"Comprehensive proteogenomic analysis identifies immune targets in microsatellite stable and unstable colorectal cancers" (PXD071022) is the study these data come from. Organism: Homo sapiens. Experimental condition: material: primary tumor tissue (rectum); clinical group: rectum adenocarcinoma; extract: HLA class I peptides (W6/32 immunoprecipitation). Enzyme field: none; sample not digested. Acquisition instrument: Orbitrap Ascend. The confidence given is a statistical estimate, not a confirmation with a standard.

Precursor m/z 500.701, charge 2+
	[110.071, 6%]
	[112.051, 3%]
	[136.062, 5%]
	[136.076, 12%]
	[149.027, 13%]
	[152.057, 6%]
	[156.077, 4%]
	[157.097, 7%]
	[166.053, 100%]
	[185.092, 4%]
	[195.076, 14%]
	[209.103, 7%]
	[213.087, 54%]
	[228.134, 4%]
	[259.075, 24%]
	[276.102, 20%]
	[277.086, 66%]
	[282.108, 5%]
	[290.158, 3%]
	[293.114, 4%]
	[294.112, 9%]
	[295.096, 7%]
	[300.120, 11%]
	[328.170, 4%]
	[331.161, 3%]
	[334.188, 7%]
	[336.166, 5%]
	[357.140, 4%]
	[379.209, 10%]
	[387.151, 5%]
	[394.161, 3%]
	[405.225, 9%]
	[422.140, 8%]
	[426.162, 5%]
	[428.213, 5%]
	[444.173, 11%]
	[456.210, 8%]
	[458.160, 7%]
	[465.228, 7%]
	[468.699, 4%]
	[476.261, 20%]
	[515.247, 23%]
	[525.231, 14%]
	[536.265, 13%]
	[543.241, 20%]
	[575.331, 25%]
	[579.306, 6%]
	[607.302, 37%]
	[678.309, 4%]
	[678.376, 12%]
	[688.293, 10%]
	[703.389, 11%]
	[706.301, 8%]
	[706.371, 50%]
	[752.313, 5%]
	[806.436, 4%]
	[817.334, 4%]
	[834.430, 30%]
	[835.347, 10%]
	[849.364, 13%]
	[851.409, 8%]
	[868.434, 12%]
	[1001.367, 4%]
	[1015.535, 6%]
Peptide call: SPDSGVYEM[Oxidation] (0.99)
Formula: C41H61N9O18S | Monoisotopic mass: 999.3855 Da | Cleavages seen: 7 of 8 | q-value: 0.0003 | Source protein: Protein mono-ADP-ribosyltransferase PARP14 (PARP14, Q460N5) | Position in protein: 1214-1222 | Protein's organism: Homo sapiens | Neutral mass: 999.387 Da
Peak annotations:
y1 166.053
y2 295.096
y3 458.160
b2 185.092
b3 300.120
b4 387.151
b5 444.173
b6 543.241
b7 706.301
b8 835.347
y2-H2O 277.086
y3-CH4SO 394.161
y7-CH4SO 752.313
y8-CH4SO 849.364
b3-H2O 282.108
b5-H2O 426.162
b6-H2O 525.231
b7-H2O 688.293
b8-H2O 817.334
a2 157.097
a6 515.247
a7 678.309
p-CH4SO(2+) 468.699
int(PDSG) 357.140
int(PDSGV) 456.210
imm Y 136.076
Likely interfering peptide: MPVHAAVQM[Oxidation] (2+, m/z 500.24): y2 294.112, b3 328.170, b4 465.228, b5 536.265, b6 607.302, b7 706.371, b8 834.430, y8 868.434